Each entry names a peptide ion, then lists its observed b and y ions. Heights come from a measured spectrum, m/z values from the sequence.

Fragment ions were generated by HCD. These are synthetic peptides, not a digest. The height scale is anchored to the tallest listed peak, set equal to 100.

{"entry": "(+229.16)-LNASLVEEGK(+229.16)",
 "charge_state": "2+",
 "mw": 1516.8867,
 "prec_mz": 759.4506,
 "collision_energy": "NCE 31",
 "mz": [343.254, 376.276, 433.297, 457.297, 528.334, 562.340, 615.366, 691.382, 728.450, 790.451, 827.519, 903.535, 956.561, 990.567, 1061.604, 1085.604, 1142.625, 1175.647],
 "intensity": [99, 30, 100, 52, 40, 49, 38, 43, 37, 30, 25, 13, 16, 15, 7, 11, 2, 11],
 "assignment": ["b1", "y1", "y2", "b2", "b3", "y3", "b4", "y4", "b5", "y5", "b6", "y6", "b7", "y7", "y8", "b8", "b9", "y9"]}

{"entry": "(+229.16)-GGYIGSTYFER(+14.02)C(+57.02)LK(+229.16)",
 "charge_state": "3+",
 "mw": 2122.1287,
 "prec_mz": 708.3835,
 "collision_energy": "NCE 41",
 "mz": [287.192, 344.213, 376.276, 410.257, 489.360, 507.276, 548.313, 620.361, 649.390, 677.382, 737.880, 752.395, 764.414, 808.937, 865.462, 890.469, 918.979, 1028.525, 1175.593, 1258.682, 1304.636, 1503.783],
 "intensity": [24, 36, 86, 17, 44, 100, 3, 43, 58, 36, 3, 8, 26, 5, 37, 4, 3, 17, 4, 20, 7, 8],
 "assignment": ["b1", "b2", "y1", "y4++", "y2", "b3", "y6++", "b4", "y3", "b5", "b11++", "y10++", "b6", "y11++", "b7", "y12++", "y13++", "b8", "b9", "y7", "b10", "y10"]}

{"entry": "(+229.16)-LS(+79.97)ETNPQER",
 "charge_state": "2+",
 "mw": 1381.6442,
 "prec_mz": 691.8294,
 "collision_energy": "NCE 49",
 "mz": [175.119, 304.162, 343.254, 510.253, 529.273, 639.295, 643.316, 744.363, 854.386, 873.406],
 "intensity": [100, 14, 41, 1, 34, 1, 7, 12, 1, 3],
 "assignment": ["y1", "y2", "b1", "b2", "y4", "b3", "y5", "y6", "b5", "y7"]}

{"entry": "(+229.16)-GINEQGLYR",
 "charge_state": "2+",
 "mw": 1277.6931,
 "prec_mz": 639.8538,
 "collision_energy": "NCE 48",
 "mz": [175.119, 287.192, 338.182, 383.198, 400.276, 440.220, 451.266, 508.288, 514.319, 636.346, 643.361, 765.389, 771.420, 828.441, 879.432, 941.525],
 "intensity": [100, 73, 15, 2, 57, 2, 4, 12, 73, 16, 48, 2, 25, 28, 4, 2],
 "assignment": ["y1", "b1", "y2", "y6++", "b2", "y7++", "y3", "y4", "b3", "y5", "b4", "y6", "b5", "b6", "y7", "b7"]}

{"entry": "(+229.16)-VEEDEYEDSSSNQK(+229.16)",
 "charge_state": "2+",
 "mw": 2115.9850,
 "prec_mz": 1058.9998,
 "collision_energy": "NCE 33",
 "mz": [329.239, 376.276, 458.281, 504.334, 587.324, 618.377, 702.351, 705.409, 792.441, 831.393, 879.473, 994.500, 1123.543, 1238.526, 1286.606, 1415.649],
 "intensity": [55, 55, 45, 27, 36, 18, 100, 27, 18, 45, 100, 45, 36, 55, 18, 18],
 "assignment": ["b1", "y1", "b2", "y2", "b3", "y3", "b4", "y4", "y5", "b5", "y6", "y7", "y8", "b8", "y9", "y10"]}

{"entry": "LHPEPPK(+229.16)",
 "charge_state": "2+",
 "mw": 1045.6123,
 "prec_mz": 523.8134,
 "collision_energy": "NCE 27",
 "mz": [251.150, 376.276, 398.742, 467.271, 473.328, 477.246, 570.381, 796.477],
 "intensity": [100, 5, 42, 7, 4, 14, 44, 94],
 "assignment": ["b2", "y1", "y5++", "y6++", "y2", "b4", "y3", "y5"]}

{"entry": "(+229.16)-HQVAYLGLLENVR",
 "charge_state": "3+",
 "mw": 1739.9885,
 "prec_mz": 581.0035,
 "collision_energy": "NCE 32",
 "mz": [175.119, 248.147, 274.187, 297.682, 315.682, 333.200, 367.229, 372.224, 388.230, 400.735, 414.732, 457.277, 471.274, 495.288, 499.785, 517.273, 556.327, 594.356, 630.357, 665.393, 743.441, 800.462, 828.457, 913.547, 941.541, 998.562, 1076.610, 1111.646, 1147.647],
 "intensity": [6, 24, 2, 43, 3, 92, 10, 1, 9, 18, 29, 4, 6, 17, 22, 27, 1, 11, 36, 45, 15, 100, 32, 28, 4, 10, 17, 2, 8],
 "assignment": ["y1", "b2++", "y2", "b3++", "y5++", "b4++", "b1", "y6++", "y3", "y7++", "b5++", "y8++", "b6++", "b2", "b7++", "y4", "b8++", "b3", "y5", "b4", "y6", "y7", "b5", "y8", "b6", "b7", "y9", "b8", "y10"]}

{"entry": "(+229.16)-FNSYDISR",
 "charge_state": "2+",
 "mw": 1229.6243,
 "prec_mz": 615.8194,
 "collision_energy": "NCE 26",
 "mz": [175.119, 262.151, 375.235, 377.239, 490.262, 491.282, 578.314, 653.325, 740.357, 741.377, 854.400, 856.404, 969.488, 1056.520],
 "intensity": [23, 3, 87, 10, 2, 5, 6, 2, 5, 6, 12, 100, 15, 13],
 "assignment": ["y1", "y2", "y3", "b1", "y4", "b2", "b3", "y5", "y6", "b4", "y7", "b5", "b6", "b7"]}

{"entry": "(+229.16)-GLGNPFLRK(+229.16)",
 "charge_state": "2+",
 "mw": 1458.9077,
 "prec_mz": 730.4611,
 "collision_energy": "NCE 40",
 "mz": [287.192, 376.276, 400.276, 445.295, 457.297, 502.316, 532.377, 542.827, 571.340, 645.461, 668.393, 815.461, 889.582, 928.545, 1003.625, 1060.646, 1084.646, 1173.731],
 "intensity": [35, 100, 21, 9, 20, 4, 4, 6, 64, 4, 6, 21, 25, 18, 6, 21, 18, 7],
 "assignment": ["b1", "y1", "b2", "y5++", "b3", "y6++", "y2", "b8++", "b4", "y3", "b5", "b6", "y5", "b7", "y6", "y7", "b8", "y8"]}

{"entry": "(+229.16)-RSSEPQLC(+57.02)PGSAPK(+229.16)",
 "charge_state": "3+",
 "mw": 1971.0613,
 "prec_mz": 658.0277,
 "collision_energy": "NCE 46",
 "mz": [193.639, 237.168, 280.671, 316.202, 345.193, 376.276, 386.271, 393.719, 457.748, 473.328, 514.290, 544.366, 560.335, 594.306, 631.398, 671.343, 688.419, 689.378, 785.472, 914.489, 945.503, 1027.573],
 "intensity": [2, 5, 5, 5, 28, 29, 8, 31, 50, 100, 6, 10, 4, 2, 8, 4, 15, 22, 18, 23, 1, 3],
 "assignment": ["b1++", "y2++", "b3++", "y4++", "b4++", "y1", "b1", "b5++", "b6++", "y2", "b7++", "y3", "b3", "b8++", "y4", "b10++", "y5", "b4", "y6", "b6", "y7", "b7"]}

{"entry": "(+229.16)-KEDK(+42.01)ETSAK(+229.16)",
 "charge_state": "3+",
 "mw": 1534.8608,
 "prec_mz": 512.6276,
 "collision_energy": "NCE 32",
 "mz": [267.676, 318.200, 376.276, 386.724, 447.313, 451.245, 467.774, 487.308, 501.769, 534.345, 545.285, 580.803, 602.335, 635.393, 764.435, 772.440, 901.483],
 "intensity": [2, 6, 74, 21, 90, 23, 2, 27, 21, 100, 4, 2, 38, 87, 26, 25, 21],
 "assignment": ["y3++", "y4++", "y1", "b4++", "y2", "b5++", "y6++", "b2", "b6++", "y3", "b7++", "b8++", "b3", "y4", "y5", "b4", "b5"]}

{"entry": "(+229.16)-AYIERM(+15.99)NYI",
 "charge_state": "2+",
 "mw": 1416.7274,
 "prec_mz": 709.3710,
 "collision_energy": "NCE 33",
 "mz": [132.102, 295.165, 301.207, 431.753, 464.271, 505.271, 562.292, 577.355, 643.824, 706.397, 712.345, 841.387, 954.471, 1117.535],
 "intensity": [8, 32, 91, 62, 63, 18, 41, 67, 69, 100, 24, 8, 7, 16],
 "assignment": ["y1", "y2", "b1", "b5++", "b2", "b6++", "b7++", "b3", "b8++", "b4", "y5", "y6", "y7", "y8"]}

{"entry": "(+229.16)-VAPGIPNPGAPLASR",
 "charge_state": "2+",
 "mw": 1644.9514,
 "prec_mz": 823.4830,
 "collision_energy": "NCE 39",
 "mz": [175.119, 262.151, 329.239, 333.188, 400.276, 446.272, 497.328, 543.325, 554.350, 614.362, 667.434, 671.383, 768.436, 878.530, 882.479, 979.532, 1092.616, 1103.641, 1149.637, 1246.690, 1317.727],
 "intensity": [21, 5, 100, 5, 61, 2, 5, 25, 40, 6, 29, 4, 33, 8, 5, 49, 4, 1, 7, 36, 18],
 "assignment": ["y1", "y2", "b1", "y3", "b2", "y4", "b3", "y5", "b4", "y6", "b5", "y7", "y8", "b7", "y9", "y10", "y11", "b10", "y12", "y13", "y14"]}

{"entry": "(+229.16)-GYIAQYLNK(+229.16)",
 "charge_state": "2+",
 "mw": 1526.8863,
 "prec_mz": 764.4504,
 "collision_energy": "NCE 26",
 "mz": [287.192, 376.276, 450.255, 490.319, 563.339, 603.403, 634.376, 762.435, 766.466, 894.525, 925.498, 965.562, 1038.582, 1078.646, 1152.625, 1241.709],
 "intensity": [25, 48, 69, 54, 79, 48, 59, 57, 57, 44, 49, 100, 41, 48, 27, 18],
 "assignment": ["b1", "y1", "b2", "y2", "b3", "y3", "b4", "b5", "y4", "y5", "b6", "y6", "b7", "y7", "b8", "y8"]}